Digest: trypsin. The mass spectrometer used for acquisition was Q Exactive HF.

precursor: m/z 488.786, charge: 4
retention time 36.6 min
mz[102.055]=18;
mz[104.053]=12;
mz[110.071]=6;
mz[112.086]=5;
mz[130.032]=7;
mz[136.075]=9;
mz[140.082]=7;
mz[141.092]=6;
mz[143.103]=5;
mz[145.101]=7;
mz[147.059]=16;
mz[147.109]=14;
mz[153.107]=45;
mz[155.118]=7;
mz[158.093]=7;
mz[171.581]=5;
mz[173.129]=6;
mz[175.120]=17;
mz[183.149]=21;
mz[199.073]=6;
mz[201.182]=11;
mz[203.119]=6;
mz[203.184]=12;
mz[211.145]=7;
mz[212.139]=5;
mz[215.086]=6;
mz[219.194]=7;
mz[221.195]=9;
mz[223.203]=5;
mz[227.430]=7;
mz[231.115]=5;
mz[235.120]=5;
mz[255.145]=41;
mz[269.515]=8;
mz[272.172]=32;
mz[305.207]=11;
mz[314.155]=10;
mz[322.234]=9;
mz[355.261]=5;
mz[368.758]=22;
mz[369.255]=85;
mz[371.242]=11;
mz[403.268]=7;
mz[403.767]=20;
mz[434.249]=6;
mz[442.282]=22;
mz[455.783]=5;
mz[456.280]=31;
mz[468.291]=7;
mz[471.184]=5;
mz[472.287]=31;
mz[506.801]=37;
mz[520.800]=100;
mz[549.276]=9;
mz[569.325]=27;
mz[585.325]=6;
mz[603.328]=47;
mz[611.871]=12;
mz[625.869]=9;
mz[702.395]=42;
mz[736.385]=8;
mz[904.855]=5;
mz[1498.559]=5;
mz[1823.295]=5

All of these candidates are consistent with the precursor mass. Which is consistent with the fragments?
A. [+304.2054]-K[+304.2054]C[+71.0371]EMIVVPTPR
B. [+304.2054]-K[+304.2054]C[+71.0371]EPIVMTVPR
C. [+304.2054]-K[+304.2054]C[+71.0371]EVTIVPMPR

Answer: B, [+304.2054]-K[+304.2054]C[+71.0371]EPIVMTVPR.

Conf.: 90%
Interpreted peaks:
y1 175.120
y2 272.172
y3 371.242
y4 472.287
y5 603.328
y6 702.395
b1^2 369.255
b2^2 456.280
b3^2 520.800
b4^2 569.325
b5^2 625.869
y1-NH3 158.093
y2-NH3 255.145
y5-H2O 585.325
int(PI-CO) 183.149
int(VM-CO) 203.119
int(PI) 211.145
int(VM) 231.115
imm(E) 102.055
imm(M) 104.053
imm(R-NH3) 112.086